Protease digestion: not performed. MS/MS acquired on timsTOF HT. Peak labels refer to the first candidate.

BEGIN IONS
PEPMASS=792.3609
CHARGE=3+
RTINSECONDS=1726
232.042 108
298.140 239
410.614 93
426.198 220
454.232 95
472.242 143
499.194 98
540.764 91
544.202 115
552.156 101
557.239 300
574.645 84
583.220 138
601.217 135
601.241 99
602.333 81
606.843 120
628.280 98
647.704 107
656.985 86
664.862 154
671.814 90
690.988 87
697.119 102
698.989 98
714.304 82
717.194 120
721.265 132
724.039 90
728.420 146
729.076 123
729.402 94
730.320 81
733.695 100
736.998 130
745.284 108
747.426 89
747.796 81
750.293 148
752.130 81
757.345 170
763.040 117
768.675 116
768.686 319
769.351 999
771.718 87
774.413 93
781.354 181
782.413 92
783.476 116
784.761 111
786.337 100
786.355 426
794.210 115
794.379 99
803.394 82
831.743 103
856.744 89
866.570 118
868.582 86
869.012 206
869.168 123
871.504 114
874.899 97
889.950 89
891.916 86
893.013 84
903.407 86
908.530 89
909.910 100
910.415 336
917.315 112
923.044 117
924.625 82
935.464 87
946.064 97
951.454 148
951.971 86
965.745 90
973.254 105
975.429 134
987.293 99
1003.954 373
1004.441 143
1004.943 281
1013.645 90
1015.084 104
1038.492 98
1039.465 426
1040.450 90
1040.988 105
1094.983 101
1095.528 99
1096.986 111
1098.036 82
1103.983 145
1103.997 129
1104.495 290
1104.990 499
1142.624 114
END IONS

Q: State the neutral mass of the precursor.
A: 2374.061 Da, obtained as 3 × (m/z − 1.00728).

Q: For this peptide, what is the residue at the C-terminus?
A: S, that is, serine.

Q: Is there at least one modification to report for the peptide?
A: No.

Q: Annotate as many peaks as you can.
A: y(5) (544.202); y(6) (601.217); y(7) (714.304); y(10) 2+ (540.764); y(12) 2+ (671.814); y(16) 2+ (909.910); y(17) 2+ (975.429); y(18) 2+ (1003.954); y(19) 2+ (1039.465); y(20) 2+ (1103.983); y(21) 3+ (768.675); b(3) (298.140); b(5) (426.198); b(6) (557.239); b(7) (628.280); y(6)-H2O (583.220); y(20)-H2O 2+ (1094.983); parent-H2O 3+ (786.355); y(20) 2+ isotope (1104.495); y(20) 2+ 2nd isotope (1104.990)

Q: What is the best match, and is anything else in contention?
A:
1) APEAGMAEYLFDKHTLGHGDES 99%